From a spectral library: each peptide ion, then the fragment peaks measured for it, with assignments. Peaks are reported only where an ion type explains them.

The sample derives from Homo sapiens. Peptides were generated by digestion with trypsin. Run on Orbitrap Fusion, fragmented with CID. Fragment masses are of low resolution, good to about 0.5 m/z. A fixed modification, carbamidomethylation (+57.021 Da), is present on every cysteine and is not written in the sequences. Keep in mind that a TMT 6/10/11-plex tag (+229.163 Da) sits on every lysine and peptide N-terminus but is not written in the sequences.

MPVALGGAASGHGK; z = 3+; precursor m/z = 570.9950
285.7: 42 "y3++"
357.8: 35 "y5++"
361.3: 27 "b1+"
376.3: 71 "y1+"
393.3: 15 "y6++"
428.4: 76 "b7++"
433.3: 100 "y2+"
434.3: 24 "y2+ isotope"
463.8: 29 "b8++"
565.3: 96 "p-H2O+++"
627.4: 43 "y4+"
630.9: 33 "b12-H2O++"
640.0: 30 "b12++"
676.2: 79 "y13++"
714.4: 43 "y5+"
715.4: 15 "y5+ isotope"
741.6: 36 "b5+"
742.6: 17 "b5+ isotope"
785.5: 23 "y6+"
926.6: 15 "b8+"
997.6: 17 "b9+"
Confidence: high

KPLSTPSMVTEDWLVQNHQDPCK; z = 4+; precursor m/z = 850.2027
376.4: 8 "y1+"
493.3: 14 "b5++"
587.6: 10 "b1+"
628.4: 6 "y8++"
633.4: 70 "y3+"
634.4: 11 "y3+ isotope"
650.9: 16 "b8++"
700.6: 21 "b9++"
748.4: 15 "y4+"
815.6: 13 "b11++"
827.4: 24 "y11++"
839.1: 12 "y19+++"
841.7: 13 "b18+++"
873.2: 50 "b12++"
876.5: 9 "y5+"
884.5: 26 "b4+ or b19+++"
922.8: 100 "b20+++"
966.3: 19 "b13++"
985.7: 8 "b5+"
1000.1: 22 "y14++"
1022.8: 31 "b14++"
1072.5: 16 "b15++"
1127.6: 6 "y7+"
1136.3: 8 "b16++"
1193.3: 9 "b17++"
1207.3: 13 "y18++"
Confidence: high

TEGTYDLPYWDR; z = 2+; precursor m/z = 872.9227
331.2: 3 "b1+"
432.4: 2 "a2+"
460.2: 8 "b2+"
461.2: 2 "b2+ isotope"
517.3: 2 "b3+"
618.3: 4 "b4+"
639.3: 2 "y4+"
719.3: 5 "y5-NH3+"
736.3: 12 "y5+"
737.4: 5 "y5+ isotope"
763.3: 2 "b5-H2O+"
781.5: 4 "b5+"
831.5: 3 "y6-H2O+"
832.5: 4 "y6-NH3+"
849.5: 100 "y6+"
850.6: 37 "y6+ isotope"
864.1: 9 "p-H2O++"
878.5: 3 "b6-H2O+"
896.4: 100 "b6+"
897.4: 25 "b6+ isotope"
964.5: 4 "y7+"
1009.6: 23 "b7+"
1010.5: 6 "b7+ isotope"
1127.6: 3 "y8+"
1269.7: 5 "b9+"
1285.6: 11 "y10+"
1286.6: 5 "y10+ isotope"
1414.6: 4 "y11+"
1415.7: 3 "y11+ isotope"
1570.8: 13 "b11+"
1571.8: 6 "b11+ isotope"
Confidence: high